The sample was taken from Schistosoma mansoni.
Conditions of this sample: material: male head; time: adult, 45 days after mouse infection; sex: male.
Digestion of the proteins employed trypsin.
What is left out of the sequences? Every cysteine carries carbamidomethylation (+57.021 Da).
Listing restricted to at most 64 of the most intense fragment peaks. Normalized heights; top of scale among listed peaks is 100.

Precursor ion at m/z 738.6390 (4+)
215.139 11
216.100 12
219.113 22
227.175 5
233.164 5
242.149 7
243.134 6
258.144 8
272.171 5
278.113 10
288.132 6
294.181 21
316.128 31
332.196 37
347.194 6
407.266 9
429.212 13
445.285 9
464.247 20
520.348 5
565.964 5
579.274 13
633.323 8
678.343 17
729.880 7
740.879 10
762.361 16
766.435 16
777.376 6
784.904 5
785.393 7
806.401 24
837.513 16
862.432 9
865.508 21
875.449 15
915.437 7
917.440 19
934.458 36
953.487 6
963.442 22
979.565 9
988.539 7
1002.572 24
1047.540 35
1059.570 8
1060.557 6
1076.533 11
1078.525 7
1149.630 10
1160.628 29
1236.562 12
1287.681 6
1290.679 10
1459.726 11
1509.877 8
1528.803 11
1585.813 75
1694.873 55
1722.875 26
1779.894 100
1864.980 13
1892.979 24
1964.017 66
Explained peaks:
y3 +AEK: 347.194
y6 +NTA: 633.323
y7 +E: 762.361
y8 +I: 875.449
y9 +L: 988.539
y10 +A: 1059.570
b6: 766.435
b7 +V: 865.508
b8 +H: 1002.572
b9 +F: 1149.630
b13: 1528.803
b14 +G: 1585.813
b15 +H: 1722.875
b16 +G: 1779.894
b17 +L: 1892.979
b18 +A: 1964.017
y2-H2O: 258.144
b14-NH3^2: 784.904
a7: 837.513
a15: 1694.873
a17: 1864.980
internal IE-CO: 215.139
internal NT: 216.100
internal LI: 227.175
internal GLA: 242.149
internal IE: 243.134
First choice: RPVWINVHFHGNAGHGLALIENTAAEK (0.99)
Modifications: none; Elemental formula: C133H203N41O36; Monoisotopic mass: 2950.5314 Da; Explained intensity: 52%; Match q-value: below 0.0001; Order not shown by the fragments: R1-N6, H10-A13, N22-A24, A25-K27